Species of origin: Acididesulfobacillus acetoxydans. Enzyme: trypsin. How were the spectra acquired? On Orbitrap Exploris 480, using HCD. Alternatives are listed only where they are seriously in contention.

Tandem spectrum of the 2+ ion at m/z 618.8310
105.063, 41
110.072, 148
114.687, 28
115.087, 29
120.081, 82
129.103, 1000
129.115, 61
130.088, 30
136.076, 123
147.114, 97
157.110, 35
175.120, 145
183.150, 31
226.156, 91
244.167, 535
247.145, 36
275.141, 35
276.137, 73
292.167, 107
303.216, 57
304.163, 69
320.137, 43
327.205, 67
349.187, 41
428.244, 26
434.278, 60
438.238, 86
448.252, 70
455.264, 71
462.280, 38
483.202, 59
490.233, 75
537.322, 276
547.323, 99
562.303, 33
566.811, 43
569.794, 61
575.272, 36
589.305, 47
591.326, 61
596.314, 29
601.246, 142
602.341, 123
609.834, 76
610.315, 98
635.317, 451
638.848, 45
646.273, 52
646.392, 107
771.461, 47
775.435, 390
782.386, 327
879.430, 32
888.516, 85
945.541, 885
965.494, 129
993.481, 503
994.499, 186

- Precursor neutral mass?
  1235.647 Da, where the mass equals 2 times (m/z − 1.00728).

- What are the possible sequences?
  RYVTDFPNPK (90%)

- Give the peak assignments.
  {"129.103": "y1-H2O+", "244.167": "y2+", "993.481": "b8+", "635.317": "b5+", "782.386": "b6+", "965.494": "a8+", "136.076": "immonium Y", "610.315": "precursor-NH3++", "147.114": "y1+", "226.156": "y2-H2O+", "438.238": "y4-NH3+", "120.081": "immonium F", "455.264": "y4+", "129.115": "a1+", "130.088": "y1-NH3+"}
Looks chimeric with: YKGIEVVTATR, charge 2, m/z 618.85; its peaks: y1+ 175.120, b2+ 292.167, b3+ 349.187, y4+ 448.252, y5+ 547.323, y6+ 646.392, y7+ 775.435, y8+ 888.516, y9+ 945.541